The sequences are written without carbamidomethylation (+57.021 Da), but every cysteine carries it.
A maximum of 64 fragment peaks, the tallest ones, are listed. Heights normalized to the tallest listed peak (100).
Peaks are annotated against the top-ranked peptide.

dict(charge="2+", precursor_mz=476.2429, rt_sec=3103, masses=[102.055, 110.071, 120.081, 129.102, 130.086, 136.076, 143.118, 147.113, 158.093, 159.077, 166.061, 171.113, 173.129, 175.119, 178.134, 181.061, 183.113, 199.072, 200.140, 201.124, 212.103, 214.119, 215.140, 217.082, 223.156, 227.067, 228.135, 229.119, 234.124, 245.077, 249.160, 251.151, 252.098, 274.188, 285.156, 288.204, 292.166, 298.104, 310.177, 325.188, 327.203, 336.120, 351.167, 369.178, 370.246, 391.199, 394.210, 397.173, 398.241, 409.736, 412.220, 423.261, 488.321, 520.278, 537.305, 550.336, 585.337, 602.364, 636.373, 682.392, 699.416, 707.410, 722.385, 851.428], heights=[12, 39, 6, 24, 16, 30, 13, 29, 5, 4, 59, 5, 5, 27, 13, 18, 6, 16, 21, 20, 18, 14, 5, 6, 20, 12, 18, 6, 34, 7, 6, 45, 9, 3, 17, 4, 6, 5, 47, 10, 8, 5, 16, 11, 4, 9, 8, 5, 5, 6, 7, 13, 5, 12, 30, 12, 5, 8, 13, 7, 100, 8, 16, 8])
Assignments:
ion	m/z
y2	310.177
y4	537.305
immonium Y	136.076
y1	147.113
y1-H2O	129.102
int(AVN)	285.156
y1-NH3	130.086
y5	636.373
y3	423.261
a1	102.055
y4-NH3	520.278
b2-H2O	227.067
int(NLY)	391.199
int(VNL)	327.203
y6	707.410
b2	245.077
a2	217.082
y2-H2O	292.166
b3-H2O	298.104
b4-H2O	397.173
int(AVNL)	398.241
Best match: EDAVNLYK (confident)
Chemical formula: C42H66N10O15; Precursor mass error: +0.4 ppm; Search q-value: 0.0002; Source protein: peptidylprolyl isomerase (HMPREF0397_0661, D5RBS6); Residues: 182-189; Observed mass: 950.471 Da; Order not shown by the fragments: E1-D2

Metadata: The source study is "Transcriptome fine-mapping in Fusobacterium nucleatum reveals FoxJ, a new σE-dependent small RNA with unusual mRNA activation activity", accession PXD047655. The specimen is from Fusobacterium nucleatum subsp. nucleatum ATCC 23726. Recorded for this sample: strain: ATCC 23726; material: cells; genome: NZ_CP028109.1. Enzyme used for proteolysis: trypsin. Spectra were acquired by HCD fragmentation; the instrument was Orbitrap Fusion.